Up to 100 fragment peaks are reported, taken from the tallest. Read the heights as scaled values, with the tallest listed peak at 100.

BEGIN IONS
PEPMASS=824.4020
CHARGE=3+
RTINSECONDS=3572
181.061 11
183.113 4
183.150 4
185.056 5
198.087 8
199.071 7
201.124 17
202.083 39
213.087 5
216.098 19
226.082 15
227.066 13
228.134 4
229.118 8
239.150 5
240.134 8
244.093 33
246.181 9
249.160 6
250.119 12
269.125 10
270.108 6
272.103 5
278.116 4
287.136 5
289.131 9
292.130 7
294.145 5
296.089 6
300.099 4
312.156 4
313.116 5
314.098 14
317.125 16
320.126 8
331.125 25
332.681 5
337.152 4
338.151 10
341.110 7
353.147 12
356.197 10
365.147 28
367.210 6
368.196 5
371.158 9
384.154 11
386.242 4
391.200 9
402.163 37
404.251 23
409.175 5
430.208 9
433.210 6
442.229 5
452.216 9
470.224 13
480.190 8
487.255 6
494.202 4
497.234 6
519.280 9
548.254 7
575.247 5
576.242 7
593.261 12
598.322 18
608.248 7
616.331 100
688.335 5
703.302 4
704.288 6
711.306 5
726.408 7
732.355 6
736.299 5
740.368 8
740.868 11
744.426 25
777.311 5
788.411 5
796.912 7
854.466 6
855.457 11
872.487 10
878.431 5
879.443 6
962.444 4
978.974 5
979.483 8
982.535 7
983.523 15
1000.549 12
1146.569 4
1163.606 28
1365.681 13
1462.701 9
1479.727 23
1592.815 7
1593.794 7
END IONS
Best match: ASQDISNYLNW(ox)YQQKPDGTVK
ID confidence: 0.90
Mods: oxidation on W11
Molecular formula: C109H163N29O37
Calculated monoisotopic mass: 2470.1765 Da
Backbone bonds with an ion: 15 of 20
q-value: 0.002
Observed mass: 2470.184 Da
Order taken from the database: A1-Q3, S6-N7, G18-T19, V20-K21
Assignments:
183.113: internal-IS-H2O
198.087: internal-SQ-H2O
201.124: internal-IS
202.083: internal-SN
213.087: internal-PD
216.098: internal-SQ
228.134: internal-LN
229.118: internal-DI
244.093: internal-QD
246.181: y2
250.119: internal-NY-CO
269.125: b3-H2O
270.108: b3-NH3
278.116: internal-NY
287.136: b3
289.131: internal-NW(ox)-CO
292.130: internal-YQ
313.116: internal-SQD-H2O
317.125: internal-NW(ox)
331.125: internal-SQD
365.147: internal-SNY
371.158: internal-PDGT
384.154: b4-H2O
386.242: y4-H2O
391.200: internal-NYL
402.163: b4
404.251: y4
430.208: internal-LNW(ox)
470.224: internal-PDGTV
480.190: internal-NW(ox)Y
494.202: internal-W(ox)YQ
497.234: b5-H2O
519.280: y5
598.322: y6-H2O
608.248: internal-NW(ox)YQ
616.331: y6
726.408: y7-H2O
740.368: y12²⁺
740.868: y12²⁺ 13C
744.426: y7
796.912: y13²⁺
854.466: y8-H2O
855.457: y8-NH3
872.487: y8
878.431: y14²⁺
978.974: y16²⁺
979.483: y16²⁺ 13C
982.535: y9-H2O
983.523: y9-NH3
1000.549: y9
1146.569: y10-NH3
1163.606: y10
1365.681: y11
1462.701: y12-NH3
1479.727: y12
1592.815: y13

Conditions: Proteins were cut into peptides with trypsin. Instrument used: Q Exactive. Fragmentation used: HCD.